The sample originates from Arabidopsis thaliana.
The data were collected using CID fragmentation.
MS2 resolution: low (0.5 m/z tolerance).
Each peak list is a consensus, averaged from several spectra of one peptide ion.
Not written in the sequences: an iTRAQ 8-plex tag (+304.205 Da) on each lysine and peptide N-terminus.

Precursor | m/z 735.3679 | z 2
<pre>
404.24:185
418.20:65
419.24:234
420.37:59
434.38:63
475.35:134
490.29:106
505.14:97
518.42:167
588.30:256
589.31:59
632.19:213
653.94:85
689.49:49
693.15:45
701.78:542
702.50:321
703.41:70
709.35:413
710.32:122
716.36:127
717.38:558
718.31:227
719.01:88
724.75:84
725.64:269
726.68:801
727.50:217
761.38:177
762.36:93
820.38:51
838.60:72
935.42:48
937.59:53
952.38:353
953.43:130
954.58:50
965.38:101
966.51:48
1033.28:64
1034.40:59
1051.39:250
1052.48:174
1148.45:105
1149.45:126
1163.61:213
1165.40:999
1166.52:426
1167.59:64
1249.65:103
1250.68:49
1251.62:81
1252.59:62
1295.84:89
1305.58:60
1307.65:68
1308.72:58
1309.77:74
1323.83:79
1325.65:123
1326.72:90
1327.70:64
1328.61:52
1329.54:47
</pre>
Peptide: NVNEGFSGGER (confidence 0.99)
Chemical formula: C54[13C]7H96N19[15N]O22
Calculated monoisotopic mass: 1468.7213 Da
Bonds covered: 5 of 10
Organism: Arabidopsis thaliana
Residues the ladder does not order: N3-E4, G5-F6, G8-R11
Fragment ions: 726.68 precursor-H2O++, 709.35 y7+, 952.38 y9+, 1051.39 y10+, 419.24 b1+, 761.38 b4+, 518.42 b2+, 953.43 y9+ 13C, 1149.45 b9-NH3+, 710.32 y7+ 13C, 490.29 a2+, 1148.45 b9-H2O+, 965.38 b6+, 505.14 y5+, 762.36 b4+ 13C, 418.20 y4+, 420.37 b1+ 13C, 820.38 y8-H2O+, 966.51 b6+ 13C, 935.42 y9-NH3+